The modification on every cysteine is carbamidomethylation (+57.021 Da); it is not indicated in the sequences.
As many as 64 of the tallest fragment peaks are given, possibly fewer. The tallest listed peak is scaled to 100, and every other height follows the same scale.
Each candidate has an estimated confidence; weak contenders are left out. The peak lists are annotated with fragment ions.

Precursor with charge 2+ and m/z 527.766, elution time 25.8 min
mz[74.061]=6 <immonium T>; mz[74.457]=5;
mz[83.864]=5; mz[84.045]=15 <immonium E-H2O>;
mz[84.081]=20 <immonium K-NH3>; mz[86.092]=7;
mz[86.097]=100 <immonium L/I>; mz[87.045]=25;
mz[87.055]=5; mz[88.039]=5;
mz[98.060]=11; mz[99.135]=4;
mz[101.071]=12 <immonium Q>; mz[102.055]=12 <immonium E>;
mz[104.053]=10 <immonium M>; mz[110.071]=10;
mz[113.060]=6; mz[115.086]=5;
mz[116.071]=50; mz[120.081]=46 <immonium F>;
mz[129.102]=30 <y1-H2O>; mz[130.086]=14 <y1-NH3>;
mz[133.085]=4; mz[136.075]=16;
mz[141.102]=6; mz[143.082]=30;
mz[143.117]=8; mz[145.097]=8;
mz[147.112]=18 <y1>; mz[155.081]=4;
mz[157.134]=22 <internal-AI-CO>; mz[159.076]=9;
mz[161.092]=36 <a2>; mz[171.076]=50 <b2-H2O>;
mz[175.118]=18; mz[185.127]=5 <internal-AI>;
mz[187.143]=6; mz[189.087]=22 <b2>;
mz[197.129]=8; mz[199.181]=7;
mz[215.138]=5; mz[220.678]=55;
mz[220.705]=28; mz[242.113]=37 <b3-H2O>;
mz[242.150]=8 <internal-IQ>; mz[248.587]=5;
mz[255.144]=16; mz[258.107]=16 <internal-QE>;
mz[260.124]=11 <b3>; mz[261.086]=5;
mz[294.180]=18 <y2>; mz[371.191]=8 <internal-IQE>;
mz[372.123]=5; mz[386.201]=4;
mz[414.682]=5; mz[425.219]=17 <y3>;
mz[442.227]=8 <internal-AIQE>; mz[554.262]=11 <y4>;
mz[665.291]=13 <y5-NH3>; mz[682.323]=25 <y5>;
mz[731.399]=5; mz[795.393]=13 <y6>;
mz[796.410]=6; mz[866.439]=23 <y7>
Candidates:
1. STAIQEMFK	99%
Elemental formula: C46H75N11O15S | Matched intensity: 61% | Cleavages seen: 7 of 8 | Organism: Toxoplasma gondii | Measured neutral mass: 1053.517 Da | Specificity: one end was not made by the enzyme | Order not shown by the fragments: S1-T2

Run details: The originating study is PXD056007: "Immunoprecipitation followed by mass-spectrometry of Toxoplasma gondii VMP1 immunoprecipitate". The origin of the sample is Toxoplasma gondii RH. Conditions of this sample: strain: RH TIR1; material: tachyzoites grown in human foreskin fibroblasts; genotype: VMP1 auxin-inducible degron, HA-tagged; treatment: no auxin (IAA); time: 48 h post-infection; extract: anti-HA immunoprecipitate. Digestion protease: trypsin. Mass spectrometer Q Exactive HF, fragmentation HCD.